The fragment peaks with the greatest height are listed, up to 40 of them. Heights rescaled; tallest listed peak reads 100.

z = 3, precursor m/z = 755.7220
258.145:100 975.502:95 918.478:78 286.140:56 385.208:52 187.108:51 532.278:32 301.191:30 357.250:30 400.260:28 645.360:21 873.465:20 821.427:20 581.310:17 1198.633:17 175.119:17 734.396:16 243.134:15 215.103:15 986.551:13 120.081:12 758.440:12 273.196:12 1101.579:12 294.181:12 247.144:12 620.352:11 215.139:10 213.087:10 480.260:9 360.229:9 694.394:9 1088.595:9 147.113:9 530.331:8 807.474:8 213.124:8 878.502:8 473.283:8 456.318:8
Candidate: (+57.02)-DIVFLVDGSSSLGPSNFNAIR
Probability: 70%
Also possible: none in contention
Measured neutral mass: 2264.144 Da
Interpreted peaks: 120.08 imm(F), 175.12 y1, 187.11 internal VD-CO, 215.10 internal VD, 247.14 internal VF, 258.15 a2, 286.14 b2, 360.23 internal IVF, 385.21 b3, 473.28 y4, 532.28 b4, 620.35 y5, 645.36 b5, 734.40 y6, 821.43 y7, 918.48 y8, 975.50 y9, 1088.60 y10

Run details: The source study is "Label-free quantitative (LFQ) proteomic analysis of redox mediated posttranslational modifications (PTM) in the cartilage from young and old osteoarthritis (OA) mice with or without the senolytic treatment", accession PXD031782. The biological source of the sample is Mus musculus. Conditions of this sample: strain: C57BL/6; material: knee joint cartilage; health: osteoarthritis (anterior cruciate ligament transection). The digesting enzyme was trypsin. Mass spectrometer used: Q Exactive HF.